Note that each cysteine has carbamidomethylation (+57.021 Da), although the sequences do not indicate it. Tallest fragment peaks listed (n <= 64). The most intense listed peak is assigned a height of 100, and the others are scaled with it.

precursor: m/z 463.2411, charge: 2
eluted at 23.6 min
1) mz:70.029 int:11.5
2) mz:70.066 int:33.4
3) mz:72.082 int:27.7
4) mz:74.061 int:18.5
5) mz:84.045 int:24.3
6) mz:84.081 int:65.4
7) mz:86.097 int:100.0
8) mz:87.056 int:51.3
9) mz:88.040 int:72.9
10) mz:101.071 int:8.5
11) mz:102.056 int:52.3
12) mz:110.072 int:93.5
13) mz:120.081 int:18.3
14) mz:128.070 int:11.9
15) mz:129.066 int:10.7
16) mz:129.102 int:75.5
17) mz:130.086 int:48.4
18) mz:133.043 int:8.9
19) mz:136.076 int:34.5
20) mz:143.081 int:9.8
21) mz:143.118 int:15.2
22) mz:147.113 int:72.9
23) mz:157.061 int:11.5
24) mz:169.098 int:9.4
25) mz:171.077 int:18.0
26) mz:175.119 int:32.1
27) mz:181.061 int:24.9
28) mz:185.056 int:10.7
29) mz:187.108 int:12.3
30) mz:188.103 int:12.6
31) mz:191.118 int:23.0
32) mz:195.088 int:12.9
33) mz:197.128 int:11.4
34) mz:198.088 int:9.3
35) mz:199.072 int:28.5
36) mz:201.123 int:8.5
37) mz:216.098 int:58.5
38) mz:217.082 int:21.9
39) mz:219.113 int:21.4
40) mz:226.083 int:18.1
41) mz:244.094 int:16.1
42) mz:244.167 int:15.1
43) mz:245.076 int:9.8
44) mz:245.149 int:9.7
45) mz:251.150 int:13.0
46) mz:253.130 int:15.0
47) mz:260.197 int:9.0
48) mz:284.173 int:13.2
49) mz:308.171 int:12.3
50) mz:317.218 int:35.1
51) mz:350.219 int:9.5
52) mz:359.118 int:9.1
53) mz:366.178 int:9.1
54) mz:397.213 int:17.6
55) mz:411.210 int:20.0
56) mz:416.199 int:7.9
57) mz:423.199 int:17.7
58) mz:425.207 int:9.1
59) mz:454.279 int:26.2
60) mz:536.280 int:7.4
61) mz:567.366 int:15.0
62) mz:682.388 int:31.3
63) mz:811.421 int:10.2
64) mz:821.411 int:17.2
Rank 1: NEDLHGLK
ID confidence: 99%
Other possibilities: n/a
PTMs: none
Calculated monoisotopic mass: 924.4665 Da
Precursor mass error: +1.2 ppm
Matched intensity: 60%
Organism: Caenorhabditis elegans
Observed mass: 924.468 Da
Residues the ladder does not order: none
Marked peaks: 86.097 (Imm-L/I) | 110.072 (Imm-H) | 129.102 (y_1-H2O) | 147.113 (y_1) | 88.040 (Imm-D) | 84.081 (Imm-K-NH3) | 216.098 (a_2) | 102.056 (Imm-E) | 87.056 (a_1) | 130.086 (y_1-NH3) | 317.218 (y_3) | 682.388 (y_6) | 454.279 (y_4) | 84.045 (Imm-E-H2O) | 226.083 (b_2-H2O) | 423.199 (internal-DLHG) | 397.213 (y_7-H2O 2+) | 244.094 (b_2) | 567.366 (y_5) | 308.171 (internal-LHG) | 811.421 (y_7) | 366.178 (internal-DLH) | 359.118 (b_3) | 260.197 (y_2)

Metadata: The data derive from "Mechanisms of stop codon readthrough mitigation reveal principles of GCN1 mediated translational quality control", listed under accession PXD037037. Species in the dataset: Caenorhabditis elegans and Homo sapiens. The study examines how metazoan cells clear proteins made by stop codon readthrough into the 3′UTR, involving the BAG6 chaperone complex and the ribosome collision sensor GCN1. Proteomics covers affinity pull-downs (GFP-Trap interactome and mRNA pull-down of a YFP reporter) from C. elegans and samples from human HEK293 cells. The proteins had been digested by trypsin. These are HCD spectra acquired on Q Exactive HF.